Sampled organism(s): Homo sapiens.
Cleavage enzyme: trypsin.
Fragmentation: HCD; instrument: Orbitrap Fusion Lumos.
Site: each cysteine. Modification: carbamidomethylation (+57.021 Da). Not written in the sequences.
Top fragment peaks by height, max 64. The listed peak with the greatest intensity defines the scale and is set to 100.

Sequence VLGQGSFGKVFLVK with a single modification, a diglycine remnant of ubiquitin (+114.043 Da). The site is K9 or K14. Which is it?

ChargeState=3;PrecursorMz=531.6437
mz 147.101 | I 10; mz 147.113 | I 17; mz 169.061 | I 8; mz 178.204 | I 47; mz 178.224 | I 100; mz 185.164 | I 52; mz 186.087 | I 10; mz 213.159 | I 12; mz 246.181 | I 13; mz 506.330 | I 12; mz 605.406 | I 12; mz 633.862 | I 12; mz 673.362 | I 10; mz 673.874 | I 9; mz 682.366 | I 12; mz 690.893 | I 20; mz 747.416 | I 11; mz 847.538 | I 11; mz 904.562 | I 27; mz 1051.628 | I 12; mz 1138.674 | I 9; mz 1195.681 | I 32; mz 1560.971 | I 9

The peptide is VLGQGSFGK(+114.04)VFLVK; the site is K9. The ion evidence from y1 at 147.113, y2 at 246.181 and y5 at 605.406 matches a modified K9 and not a modification on K14.

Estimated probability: 0.99
Labelled peaks:
185.164 → a2
1195.681 → y10
904.562 → y7
690.893 → y12^2
147.113 → y1
246.181 → y2
213.159 → b2
682.366 → y12-NH3^2
605.406 → y5
1051.628 → y8
506.330 → y4
847.538 → y6
747.416 → y13^2
186.087 → int. GQ
1138.674 → y9